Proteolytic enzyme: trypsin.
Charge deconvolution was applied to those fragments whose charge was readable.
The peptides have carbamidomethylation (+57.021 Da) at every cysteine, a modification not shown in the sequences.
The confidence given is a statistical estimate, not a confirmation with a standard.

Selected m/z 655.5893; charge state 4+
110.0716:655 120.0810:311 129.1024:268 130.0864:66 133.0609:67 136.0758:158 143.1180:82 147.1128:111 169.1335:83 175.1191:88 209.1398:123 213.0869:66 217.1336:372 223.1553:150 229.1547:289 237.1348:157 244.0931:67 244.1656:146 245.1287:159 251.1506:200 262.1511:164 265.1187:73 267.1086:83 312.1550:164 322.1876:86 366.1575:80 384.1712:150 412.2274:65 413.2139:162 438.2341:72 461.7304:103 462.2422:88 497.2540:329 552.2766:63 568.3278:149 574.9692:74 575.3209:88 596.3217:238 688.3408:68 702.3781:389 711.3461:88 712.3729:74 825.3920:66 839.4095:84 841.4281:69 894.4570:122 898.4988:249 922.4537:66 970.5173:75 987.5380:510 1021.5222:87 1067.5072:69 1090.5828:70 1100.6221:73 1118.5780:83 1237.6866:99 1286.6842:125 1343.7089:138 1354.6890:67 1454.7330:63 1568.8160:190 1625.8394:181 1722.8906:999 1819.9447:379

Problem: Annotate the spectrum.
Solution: immonium H = 110.0716, y(1)-H2O+ = 129.1024, y(1)-NH3+ = 130.0864, y(1)+ = 147.1128, a(2)+ = 209.1398, b(2)+ = 237.1348, AIH internal = 322.1876, b(3)-H2O+ = 366.1575, b(3)+ = 384.1712, y(3)+ = 413.2139, b(4)+ = 497.2540, a(5)+ = 568.3278, b(5)+ = 596.3217, b(6)+ = 711.3461, b(7)+ = 839.4095, y(8)-NH3+ = 970.5173, y(8)+ = 987.5380, y(9)+ = 1100.6221, y(10)+ = 1237.6866, b(14)-CH4SO+ = 1568.8160

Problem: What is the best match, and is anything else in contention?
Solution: HVM[+15.9949]LVDQETEAIHIPLNHIHEK (prob. 99%)

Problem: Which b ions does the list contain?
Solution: b2, b3, b4, b5, b6 and b7.